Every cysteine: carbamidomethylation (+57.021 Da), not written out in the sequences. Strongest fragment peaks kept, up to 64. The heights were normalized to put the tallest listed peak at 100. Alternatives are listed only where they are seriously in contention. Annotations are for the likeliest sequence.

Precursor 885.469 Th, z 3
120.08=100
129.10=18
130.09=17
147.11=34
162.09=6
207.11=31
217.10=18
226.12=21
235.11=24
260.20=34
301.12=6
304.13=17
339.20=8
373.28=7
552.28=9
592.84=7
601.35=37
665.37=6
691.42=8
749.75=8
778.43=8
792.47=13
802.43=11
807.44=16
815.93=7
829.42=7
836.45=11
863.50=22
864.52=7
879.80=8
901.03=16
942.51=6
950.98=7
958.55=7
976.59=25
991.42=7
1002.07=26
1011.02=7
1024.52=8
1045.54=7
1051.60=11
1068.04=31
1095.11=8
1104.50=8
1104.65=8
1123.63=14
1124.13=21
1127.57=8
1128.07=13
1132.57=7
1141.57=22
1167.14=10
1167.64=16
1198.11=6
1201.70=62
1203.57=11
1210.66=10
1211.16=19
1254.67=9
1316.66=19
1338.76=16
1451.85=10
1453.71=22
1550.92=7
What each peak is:
  147.11 y1
  260.20 y2
  373.28 y3
  691.42 y6
  792.47 y7
  863.50 y8
  976.59 y9
  1104.65 y10
  1201.70 y11
  601.35 y11^2
  1338.76 y12
  1451.85 y13
  1550.92 y14
  901.03 y16^2
  958.55 y17^2
  1002.07 y18^2
  1051.60 y19^2
  1095.11 y20^2
  1123.63 y21^2
  1167.14 y22^2
  778.43 y22^3
  1210.66 y23^2
  807.44 y23^3
  836.45 y24^3
  235.11 b2
  991.42 b10
  1104.50 b11
  1203.57 b12
  1316.66 b13
  1453.71 b14
  1011.02 b20^2
  1068.04 b21^2
  1141.57 b22^2
  1198.11 b23^2
  129.10 y1-H2O
  130.09 y1-NH3
  592.84 y11-NH3^2
  217.10 b2-H2O
  304.13 b3-H2O
  1132.57 b22-H2O^2
  207.11 a2
  879.80 prec-NH3^3
  226.12 internal PQ
  339.20 internal PQL
  120.08 imm. F
  1124.13 y21^2 M+1
  1167.64 y22^2 M+1
  1211.16 y23^2 M+1
Leading candidate: FSSSGSVSDHLVLHPQLATGNFIIK (confidence 0.99)
Theoretical neutral mass: 2653.3864 Da; Intensity explained: 88%; Bonds covered: 24 of 24; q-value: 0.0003; Cleavage: one end was not made by the enzyme; Order not shown by the fragments: none

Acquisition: Proteins were subjected to digestion with trypsin. The instrument in this experiment was Orbitrap Exploris 480; ions were fragmented by HCD.